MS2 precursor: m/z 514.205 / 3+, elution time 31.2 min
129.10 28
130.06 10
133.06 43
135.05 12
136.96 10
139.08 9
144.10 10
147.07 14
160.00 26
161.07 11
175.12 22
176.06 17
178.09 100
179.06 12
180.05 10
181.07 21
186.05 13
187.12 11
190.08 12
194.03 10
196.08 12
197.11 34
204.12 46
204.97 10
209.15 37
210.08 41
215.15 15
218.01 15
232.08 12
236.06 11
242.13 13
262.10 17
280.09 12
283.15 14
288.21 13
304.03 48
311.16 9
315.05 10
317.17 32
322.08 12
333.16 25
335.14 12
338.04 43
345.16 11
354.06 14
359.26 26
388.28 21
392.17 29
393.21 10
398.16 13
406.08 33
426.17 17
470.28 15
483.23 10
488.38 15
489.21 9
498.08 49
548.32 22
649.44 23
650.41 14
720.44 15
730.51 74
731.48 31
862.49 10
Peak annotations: 147.07 (y1+) | 204.12 (y2+) | 317.17 (y3+) | 388.28 (y4+) | 548.32 (y5+) | 649.44 (y6+) | 720.44 (y7+) | 129.10 (y1-H2O+) | 209.15 (b2-H2O+) | 426.17 (b4-H2O+)
Peptide call: EPGC(cam)GC(cam)C(cam)ATC(cam)ALGK, 99%
Modifications: carbamidomethylation on C4, carbamidomethylation on C6, carbamidomethylation on C7 and carbamidomethylation on C10; Neutral mass: 1539.593 Da; Residues whose order the peaks leave open: E1-C7

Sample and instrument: Digestion: trypsin. Peptides were fragmented with HCD. MS2 resolution: low (0.5 m/z tolerance).